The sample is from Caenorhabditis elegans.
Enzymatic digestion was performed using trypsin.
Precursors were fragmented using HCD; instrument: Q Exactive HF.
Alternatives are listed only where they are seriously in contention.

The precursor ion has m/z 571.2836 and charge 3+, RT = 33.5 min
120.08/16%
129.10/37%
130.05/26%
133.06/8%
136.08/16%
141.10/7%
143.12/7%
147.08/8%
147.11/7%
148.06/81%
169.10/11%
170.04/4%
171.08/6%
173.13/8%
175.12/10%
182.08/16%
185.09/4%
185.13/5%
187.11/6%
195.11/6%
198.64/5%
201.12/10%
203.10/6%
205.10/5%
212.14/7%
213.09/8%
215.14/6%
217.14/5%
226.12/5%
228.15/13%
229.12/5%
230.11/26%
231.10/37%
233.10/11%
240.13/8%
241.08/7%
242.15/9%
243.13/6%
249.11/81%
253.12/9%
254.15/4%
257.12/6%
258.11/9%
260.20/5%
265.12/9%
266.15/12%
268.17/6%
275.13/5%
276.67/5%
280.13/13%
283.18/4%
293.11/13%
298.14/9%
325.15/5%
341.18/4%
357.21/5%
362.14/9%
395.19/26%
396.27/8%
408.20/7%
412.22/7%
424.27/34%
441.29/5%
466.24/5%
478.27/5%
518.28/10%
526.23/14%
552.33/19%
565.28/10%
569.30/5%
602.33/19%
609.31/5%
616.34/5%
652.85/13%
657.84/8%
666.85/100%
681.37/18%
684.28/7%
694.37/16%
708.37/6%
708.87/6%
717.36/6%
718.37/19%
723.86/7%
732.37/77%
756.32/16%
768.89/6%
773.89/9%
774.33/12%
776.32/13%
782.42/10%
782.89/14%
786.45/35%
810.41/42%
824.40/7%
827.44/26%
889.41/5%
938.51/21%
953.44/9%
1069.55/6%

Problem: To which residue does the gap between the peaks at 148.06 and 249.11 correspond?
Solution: The difference is 101.05, which corresponds to threonine (T), residue mass 101.05.

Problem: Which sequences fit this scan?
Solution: RAPVQEEKPPAEMTE (confidence 99%)

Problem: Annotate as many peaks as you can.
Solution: 130.05 is y1-H2O | 141.10 is internal AP-CO | 148.06 is y1 | 169.10 is internal AP | 195.11 is internal PP | 205.10 is internal MT-CO | 228.15 is b2 | 230.11 is internal QE-CO | 231.10 is y2-H2O | 233.10 is internal MT | 249.11 is y2 | 258.11 is internal QE | 266.15 is internal PPA | 268.17 is internal APV | 276.67 is b5^2 | 280.13 is internal PAE-H2O | 298.14 is internal PAE | 362.14 is y3-H2O | 395.19 is internal PPAE | 396.27 is a4 | 424.27 is b4 | 518.28 is b9^2 | 526.23 is internal PPAEM | 552.33 is b5 | 565.28 is precursor-H2O^3 | 602.33 is b11^2 | 657.84 is b12-H2O^2 | 666.85 is b12^2 | 681.37 is b6 | 723.86 is b13-NH3^2 | 732.37 is b13^2 | 756.32 is y7-H2O | 773.89 is b14-H2O^2 | 774.33 is y7 | 782.42 is a7 | 782.89 is b14^2 | 810.41 is b7 | 938.51 is b8